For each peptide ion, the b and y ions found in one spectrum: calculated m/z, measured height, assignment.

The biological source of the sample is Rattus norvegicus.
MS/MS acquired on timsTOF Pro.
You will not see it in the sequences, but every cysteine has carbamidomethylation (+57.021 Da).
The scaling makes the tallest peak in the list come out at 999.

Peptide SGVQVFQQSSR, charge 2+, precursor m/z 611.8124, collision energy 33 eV
752.369 999 [y6]; 851.437 960 [y7]; 244.129 804 [b3]
605.300 791 [y5]; 1078.564 739 [y9]; 372.188 688 [b4]
477.242 636 [y4]; 746.383 519 [b7]; 979.496 519 [y8]
349.183 260 [y3]; 471.256 130 [b5]

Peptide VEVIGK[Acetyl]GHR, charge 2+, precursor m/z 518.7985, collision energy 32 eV
596.326 999 [y5]; 709.410 734 [y6]; 229.118 353 [b2]
808.479 313 [y7]; 312.178 299 [y2]; 328.187 299 [b3]
498.292 214 [b5]; 369.199 211 [y3]; 862.478 150 [b8]
937.521 143 [y8]; 539.305 37 [y4]

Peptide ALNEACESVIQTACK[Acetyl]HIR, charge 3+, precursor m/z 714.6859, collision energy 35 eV
584.816 999 [y9²⁺]; 922.443 920 [y15²⁺]; 857.922 632 [y14²⁺]
677.867 613 [y11²⁺]; 425.262 483 [y3]; 826.435 428 [y6]
822.403 381 [y13²⁺]; 927.483 381 [y7]; 428.214 367 [b4]
499.251 367 [b5]; 464.245 358 [y7²⁺]; 378.203 349 [y5²⁺]
528.274 344 [y8²⁺]; 755.398 330 [y5]; 1055.542 330 [y8]
927.927 321 [b16²⁺]; 979.465 311 [y16²⁺]; 659.282 307 [b6]
299.171 302 [b3]; 1267.694 283 [y10]; 595.367 260 [y4]
288.203 242 [y2]; 634.351 242 [y10²⁺]; 788.324 232 [b7]
875.356 205 [b8]; 1168.625 153 [y9]; 974.425 102 [b9]
742.388 42 [y12²⁺]

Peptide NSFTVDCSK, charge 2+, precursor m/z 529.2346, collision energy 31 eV
608.271 999 [y5]; 709.319 705 [y6]; 509.202 369 [y4]
856.387 295 [y7]; 394.175 186 [y3]; 664.294 145 [b6]
234.145 120 [y2]; 349.151 114 [b3]; 549.267 82 [b5]
450.198 60 [b4]

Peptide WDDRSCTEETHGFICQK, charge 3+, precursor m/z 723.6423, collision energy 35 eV
737.786 999 [b12²⁺]; 275.171 942 [y2]; 752.376 923 [y6]
590.222 914 [b9²⁺]; 947.878 867 [b15²⁺]; 525.701 858 [b8²⁺]
495.745 848 [y8²⁺]; 820.304 726 [b6]; 889.435 650 [y7]
1011.907 603 [b16²⁺]; 695.354 547 [y5]; 640.746 471 [b10²⁺]
1179.437 339 [b9]; 624.788 226 [y10²⁺]; 709.276 104 [b11²⁺]
1280.485 85 [b10]

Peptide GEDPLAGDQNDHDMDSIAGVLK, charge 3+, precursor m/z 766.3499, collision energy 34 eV
941.381 999 [b18²⁺]; 857.889 944 [y16²⁺]; 893.407 898 [y17²⁺]
512.235 827 [b5]; 829.378 726 [y15²⁺]; 998.476 585 [y19²⁺]
302.098 570 [b3]; 1048.534 546 [y10]; 1055.989 523 [y20²⁺]
997.422 500 [b10]; 802.467 468 [y8]; 583.272 460 [b6]
640.294 453 [b7]; 687.440 445 [y7]; 949.949 445 [y18²⁺]
399.151 289 [b4]; 1185.593 250 [y11]

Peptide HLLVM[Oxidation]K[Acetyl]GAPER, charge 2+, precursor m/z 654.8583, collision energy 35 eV
846.414 999 [y7]; 945.482 756 [y8]; 364.234 621 [b3]
401.214 621 [y3]; 529.273 604 [y5]; 251.150 571 [b2]
472.251 562 [y4]; 463.303 537 [b4]; 837.465 529 [b7]
304.162 504 [y2]; 699.378 479 [y6]; 780.444 453 [b6]
1058.566 453 [y9]; 1134.598 420 [b10]; 1171.650 361 [y10]
610.338 269 [b5]; 908.502 269 [b8]; 175.119 76 [y1]

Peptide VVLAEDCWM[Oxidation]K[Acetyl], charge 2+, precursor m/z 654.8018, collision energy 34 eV
336.159 999 [y2]; 522.238 966 [y3]; 312.228 721 [b3]
512.308 599 [b5]; 926.338 577 [y6]; 1110.459 566 [y8]
973.445 533 [b8]; 682.269 433 [y4]; 1209.528 377 [y9]
383.265 355 [b4]; 787.365 322 [b7]; 797.296 122 [y5]
997.375 100 [y7]

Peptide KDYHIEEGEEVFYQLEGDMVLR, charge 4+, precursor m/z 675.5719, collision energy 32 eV
738.836 999 [b12²⁺]; 665.302 933 [b11²⁺]; 819.403 819 [y7]
615.767 616 [b10²⁺]; 690.360 591 [y6]; 932.487 446 [y8]
884.397 424 [b14²⁺]; 317.173 364 [y5²⁺]; 820.367 348 [b13²⁺]
657.336 331 [b5]; 551.246 293 [b9²⁺]; 530.776 246 [y9²⁺]
633.339 238 [y5]; 786.378 216 [b6]; 1329.596 197 [b11]
466.747 181 [y8²⁺]; 518.312 175 [y4]; 915.421 172 [b7]
612.308 170 [y10²⁺]; 685.842 167 [y11²⁺]; 387.271 161 [y3]
544.251 137 [b4]; 972.442 137 [b8]; 1476.664 137 [b12]
1230.527 131 [b10]; 1101.485 123 [b9]; 1206.539 120 [b20²⁺]
1060.546 118 [y9]; 288.203 115 [y2]; 1223.609 27 [y10]

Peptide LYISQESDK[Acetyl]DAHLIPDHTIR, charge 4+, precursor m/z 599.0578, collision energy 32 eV
586.830 999 [y10²⁺]; 964.557 764 [y8]; 1002.987 764 [b17²⁺]
958.977 742 [y16²⁺]; 277.155 727 [b2]; 738.389 588 [y6]
644.344 580 [y11²⁺]; 1002.493 543 [y17²⁺]; 729.397 529 [y12²⁺]
830.426 500 [y14²⁺]; 551.312 404 [y9²⁺]; 605.329 404 [b5]
526.310 375 [y4]; 288.203 353 [y2]; 851.473 330 [y7]
894.947 316 [y15²⁺]; 477.271 301 [b4]; 1172.653 184 [y10]
1101.616 81 [y9]

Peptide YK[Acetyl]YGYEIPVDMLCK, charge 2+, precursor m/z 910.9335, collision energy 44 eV
334.176 999 [b2]; 862.416 913 [y7]; 846.367 493 [b6]
497.239 459 [b3]; 666.295 441 [y5]; 959.451 387 [b7]
717.324 311 [b5]; 307.143 257 [y2]; 1104.543 257 [y9]
551.268 241 [y4]; 1324.628 226 [y11]; 420.228 205 [y3]
554.261 171 [b4]; 975.500 150 [y8]; 1487.691 130 [y12]
1514.724 114 [b12]; 1056.504 112 [b8]; 765.363 106 [y6]
1155.572 106 [b9]; 1267.606 57 [y10]; 1401.640 57 [b11]
1657.796 23 [y13]

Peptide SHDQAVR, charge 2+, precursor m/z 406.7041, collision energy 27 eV
588.310 999 [y5]; 473.283 381 [y4]; 225.098 229 [b2]
345.224 168 [y3]; 468.184 148 [b4]; 539.221 98 [b5]
274.187 95 [y2]; 725.369 91 [y6]; 638.289 78 [b6]
340.125 75 [b3]